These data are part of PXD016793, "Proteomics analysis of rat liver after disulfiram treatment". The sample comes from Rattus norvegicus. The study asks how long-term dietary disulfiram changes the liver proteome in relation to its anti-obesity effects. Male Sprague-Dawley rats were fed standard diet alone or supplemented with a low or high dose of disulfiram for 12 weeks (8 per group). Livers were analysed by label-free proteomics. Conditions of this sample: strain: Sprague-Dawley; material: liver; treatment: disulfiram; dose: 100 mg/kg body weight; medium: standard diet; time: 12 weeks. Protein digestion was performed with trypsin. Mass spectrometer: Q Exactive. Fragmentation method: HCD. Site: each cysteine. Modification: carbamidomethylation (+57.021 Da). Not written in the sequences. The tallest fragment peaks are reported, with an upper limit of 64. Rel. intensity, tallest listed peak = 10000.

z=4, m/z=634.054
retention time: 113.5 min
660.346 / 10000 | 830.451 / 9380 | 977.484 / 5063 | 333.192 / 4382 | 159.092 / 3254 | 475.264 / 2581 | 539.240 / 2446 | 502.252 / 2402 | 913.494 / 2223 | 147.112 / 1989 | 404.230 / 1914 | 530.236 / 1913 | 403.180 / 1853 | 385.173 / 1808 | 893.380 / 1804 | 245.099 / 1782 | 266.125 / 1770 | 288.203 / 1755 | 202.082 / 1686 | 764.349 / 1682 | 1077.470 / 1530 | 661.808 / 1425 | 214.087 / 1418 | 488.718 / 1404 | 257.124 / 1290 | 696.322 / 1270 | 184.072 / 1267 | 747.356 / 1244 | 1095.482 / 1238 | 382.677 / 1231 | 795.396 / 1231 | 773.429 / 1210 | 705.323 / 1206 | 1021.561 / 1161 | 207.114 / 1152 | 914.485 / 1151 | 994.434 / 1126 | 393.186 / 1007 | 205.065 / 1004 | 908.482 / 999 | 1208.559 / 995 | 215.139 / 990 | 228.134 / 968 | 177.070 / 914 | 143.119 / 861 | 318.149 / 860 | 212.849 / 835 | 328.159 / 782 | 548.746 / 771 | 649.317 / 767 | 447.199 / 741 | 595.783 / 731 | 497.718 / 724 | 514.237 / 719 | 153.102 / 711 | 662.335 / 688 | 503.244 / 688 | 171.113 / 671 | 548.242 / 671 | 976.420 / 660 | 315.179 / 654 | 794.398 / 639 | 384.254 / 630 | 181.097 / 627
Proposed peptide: HQHVFDETTLNSFM(+15.99)GLGQAAWK, probability 99%
Mods: oxidation on M14
Formula: C113H165N31O34S
Share of listed intensity explained: 78%
Bonds covered: 19 of 21
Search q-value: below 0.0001
Taxon: Rattus norvegicus
Peak annotations: internal GL-CO = 143.12; y1 = 147.11; imm W = 159.09; internal GL = 171.11; internal M(+15.99)G-CO = 177.07; internal NS-H2O = 184.07; internal NS = 202.08; internal M(+15.99)G = 205.07; internal TL = 215.14; internal LN = 228.13; internal GQA = 257.12; b2 = 266.13; y2-H2O = 315.18; internal M(+15.99)GL = 318.15; internal GQAA = 328.16; y2 = 333.19; b6^2+ = 382.68; b3-H2O = 385.17; b3 = 403.18; y3 = 404.23; b7^2+ = 447.20; y4 = 475.26; b8-H2O^2+ = 488.72; b8^2+ = 497.72; b4 = 502.25; b9-H2O^2+ = 539.24; b9^2+ = 548.24; b9^2+ isotope = 548.75; b10-H2O^2+ = 595.78; b5 = 649.32; y6 = 660.35; b11^2+ = 661.81; b12-H2O^2+ = 696.32; b12^2+ = 705.32; b6 = 764.35; y7 = 773.43; y8 = 830.45; b7 = 893.38; b8-H2O = 976.42; y9 = 977.48; b8 = 994.43; b9-H2O = 1077.47; b9 = 1095.48; b10 = 1208.56